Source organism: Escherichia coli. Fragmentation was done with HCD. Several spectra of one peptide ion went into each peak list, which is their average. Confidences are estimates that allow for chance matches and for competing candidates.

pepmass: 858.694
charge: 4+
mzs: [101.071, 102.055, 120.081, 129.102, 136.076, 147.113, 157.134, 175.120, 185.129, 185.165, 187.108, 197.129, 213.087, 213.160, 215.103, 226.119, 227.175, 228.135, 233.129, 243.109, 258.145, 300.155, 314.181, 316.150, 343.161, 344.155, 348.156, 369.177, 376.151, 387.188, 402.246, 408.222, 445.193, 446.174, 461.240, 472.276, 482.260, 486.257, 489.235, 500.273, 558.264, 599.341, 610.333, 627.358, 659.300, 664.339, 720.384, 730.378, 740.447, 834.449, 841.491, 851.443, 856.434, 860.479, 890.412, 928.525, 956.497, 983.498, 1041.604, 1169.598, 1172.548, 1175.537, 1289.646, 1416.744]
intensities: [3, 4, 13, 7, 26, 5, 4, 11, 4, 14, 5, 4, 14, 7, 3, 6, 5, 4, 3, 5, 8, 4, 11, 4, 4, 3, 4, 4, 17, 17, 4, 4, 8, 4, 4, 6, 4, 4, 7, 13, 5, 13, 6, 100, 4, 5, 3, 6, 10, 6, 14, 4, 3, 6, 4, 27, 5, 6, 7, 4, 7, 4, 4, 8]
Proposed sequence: SGIEIVMC[+57.0215]GLDVTNQAILTPDYLSTLPQLNR [99%]
Share of listed intensity explained: 78%
Protein match: Non-specific ribonucleoside hydrolase RihC (rihC, P22564)
Location: 179-209
Residues whose order the peaks leave open: S1-I3, G9-D11, V12-T19, P20-Y22, P27-Q28, L29-N30
Fragment assignments: y1 (175.120) | y3 (402.246) | y5 (627.358) | y5++ (314.181) | y6 (740.447) | y7 (841.491) | y8 (928.525) | y9 (1041.604) | y12 (1416.744) | b3 (258.145) | b4 (387.188) | b5 (500.273) | b6 (599.341) | b7 (730.378) | b8 (890.412) | b11 (1175.537) | y5-NH3 (610.333) | b4-H2O (369.177) | b5-H2O (482.260) | a5 (472.276) | internal-AI-CO (157.134) | internal-AI (185.129) | internal-IV-CO (185.165) | internal-DV-CO (187.108) | internal-PD (213.087) | internal-IV (213.160) | internal-DV (215.103) | internal-PQ (226.119) | internal-IL (227.175) | internal-LN (228.135) | internal-NQ (243.109) | internal-GIE (300.155) | internal-DVT (316.150) | internal-TNQ (344.155) | internal-PDY (376.151) | internal-C[+57.0215]GLD (446.174) | internal-PDYL (489.235) | imm. Q (101.071) | imm. E (102.055) | imm. Y (136.076)